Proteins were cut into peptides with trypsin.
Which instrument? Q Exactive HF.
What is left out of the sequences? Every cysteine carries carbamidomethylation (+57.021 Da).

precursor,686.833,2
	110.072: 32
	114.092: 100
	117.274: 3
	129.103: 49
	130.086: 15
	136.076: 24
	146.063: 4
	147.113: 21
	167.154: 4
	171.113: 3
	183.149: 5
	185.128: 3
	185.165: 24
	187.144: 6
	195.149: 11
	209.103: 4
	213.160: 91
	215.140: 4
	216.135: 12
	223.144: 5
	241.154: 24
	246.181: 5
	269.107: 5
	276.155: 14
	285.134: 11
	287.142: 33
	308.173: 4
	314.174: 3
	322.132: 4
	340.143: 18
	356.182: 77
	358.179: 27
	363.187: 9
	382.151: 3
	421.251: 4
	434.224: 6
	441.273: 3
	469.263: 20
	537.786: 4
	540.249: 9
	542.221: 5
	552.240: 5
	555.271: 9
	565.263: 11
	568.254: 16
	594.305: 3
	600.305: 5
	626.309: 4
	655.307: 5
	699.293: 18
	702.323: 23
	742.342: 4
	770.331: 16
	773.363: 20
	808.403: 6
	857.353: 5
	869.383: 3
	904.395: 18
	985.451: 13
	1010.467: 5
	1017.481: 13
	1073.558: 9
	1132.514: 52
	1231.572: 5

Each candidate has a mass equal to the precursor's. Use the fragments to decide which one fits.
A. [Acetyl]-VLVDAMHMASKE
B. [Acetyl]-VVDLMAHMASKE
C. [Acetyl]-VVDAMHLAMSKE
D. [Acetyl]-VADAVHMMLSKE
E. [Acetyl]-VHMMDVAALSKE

[Acetyl]-VVDLMAHMASKE (B).

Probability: 85%
Interpreted peaks: Imm-H at 110.072, a1 at 114.092, internal AH at 209.103, a2 at 213.160, internal SK at 216.135, b2-H2O at 223.144, b2 at 241.154, internal HM at 269.107, y2 at 276.155, internal MAH at 340.143, b3 at 356.182, y3 at 363.187, y4 at 434.224, a4 at 441.273, b4 at 469.263, b10-H2O²⁺ at 540.249, y5 at 565.263, b5 at 600.305, y6 at 702.323, y7 at 773.363, b7 at 808.403, y8 at 904.395, b9 at 1010.467, y9 at 1017.481, y10 at 1132.514, y11 at 1231.572